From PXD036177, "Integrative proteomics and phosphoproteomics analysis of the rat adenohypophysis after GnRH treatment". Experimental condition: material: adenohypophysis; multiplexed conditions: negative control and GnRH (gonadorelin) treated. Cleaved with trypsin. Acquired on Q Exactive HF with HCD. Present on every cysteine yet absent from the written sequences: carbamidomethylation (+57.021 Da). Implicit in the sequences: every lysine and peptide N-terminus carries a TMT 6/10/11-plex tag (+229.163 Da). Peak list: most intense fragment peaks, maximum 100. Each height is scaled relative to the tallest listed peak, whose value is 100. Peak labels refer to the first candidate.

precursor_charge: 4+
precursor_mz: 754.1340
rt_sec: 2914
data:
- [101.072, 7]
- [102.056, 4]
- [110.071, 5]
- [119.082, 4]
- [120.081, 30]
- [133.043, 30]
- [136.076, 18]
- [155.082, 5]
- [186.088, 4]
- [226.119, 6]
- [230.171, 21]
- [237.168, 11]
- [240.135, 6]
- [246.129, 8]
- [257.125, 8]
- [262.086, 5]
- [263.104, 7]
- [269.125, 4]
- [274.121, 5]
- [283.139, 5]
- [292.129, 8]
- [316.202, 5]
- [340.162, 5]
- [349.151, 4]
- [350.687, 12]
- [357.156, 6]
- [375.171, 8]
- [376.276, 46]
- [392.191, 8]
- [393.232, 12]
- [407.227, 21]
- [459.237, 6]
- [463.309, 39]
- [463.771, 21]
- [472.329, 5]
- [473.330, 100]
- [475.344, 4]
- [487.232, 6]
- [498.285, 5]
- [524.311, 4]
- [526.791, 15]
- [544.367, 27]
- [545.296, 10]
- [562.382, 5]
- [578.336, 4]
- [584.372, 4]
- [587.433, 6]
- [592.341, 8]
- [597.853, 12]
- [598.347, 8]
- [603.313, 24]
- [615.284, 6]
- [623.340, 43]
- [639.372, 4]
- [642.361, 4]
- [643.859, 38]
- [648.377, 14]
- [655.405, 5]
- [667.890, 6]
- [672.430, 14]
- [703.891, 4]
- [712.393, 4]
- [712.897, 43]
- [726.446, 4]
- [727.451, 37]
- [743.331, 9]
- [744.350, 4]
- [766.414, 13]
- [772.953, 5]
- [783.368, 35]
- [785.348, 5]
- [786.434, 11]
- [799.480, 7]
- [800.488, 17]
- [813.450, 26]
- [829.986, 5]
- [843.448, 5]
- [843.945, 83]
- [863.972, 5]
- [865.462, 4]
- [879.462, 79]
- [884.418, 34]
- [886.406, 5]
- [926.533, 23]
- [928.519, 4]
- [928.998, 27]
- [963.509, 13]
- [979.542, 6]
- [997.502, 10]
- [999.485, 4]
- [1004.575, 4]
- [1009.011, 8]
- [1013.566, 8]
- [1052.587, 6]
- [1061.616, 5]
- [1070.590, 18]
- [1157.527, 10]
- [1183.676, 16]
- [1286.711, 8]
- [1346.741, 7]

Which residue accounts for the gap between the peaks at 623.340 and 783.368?
With a residue mass of 160.031, cysteine (C) with carbamidomethylation matches the gap of 160.028.

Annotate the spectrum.
102.056 immonium E | 120.081 immonium F | 133.043 immonium C(cam) | 230.171 whole tag | 375.171 internal CLT | 376.276 y1 | 392.191 y4^2+ | 463.309 y2 | 524.311 b5^2+ | 587.433 b1 | 597.853 b6^2+ | 623.340 y3 | 639.372 b7-H2O^2+ | 648.377 b7^2+ | 703.891 b8-H2O^2+ | 712.897 b8^2+ | 783.368 y4 | 786.434 b9^2+ | 843.945 b10^2+ | 879.462 b11^2+ | 884.418 y5 | 928.998 b12^2+ | 997.502 y6 | 1009.011 b13^2+ | 1157.527 y7

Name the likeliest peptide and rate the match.
KPESFFTEFDAVCLTCCSK [99%]
Probably mixed in: VCNPIISGLYQGAGAPGAGGFGAQAPK (4+, m/z 754.91): 473.330 y2 | 544.367 y3 | 603.313 b3 | 672.430 y4 | 800.488 y6 | 813.450 b5 | 926.533 b6 | 1004.575 y8 | 1013.566 b7 | 1070.590 b8 | 1183.676 b9 | 1286.711 y12 | 1346.741 b10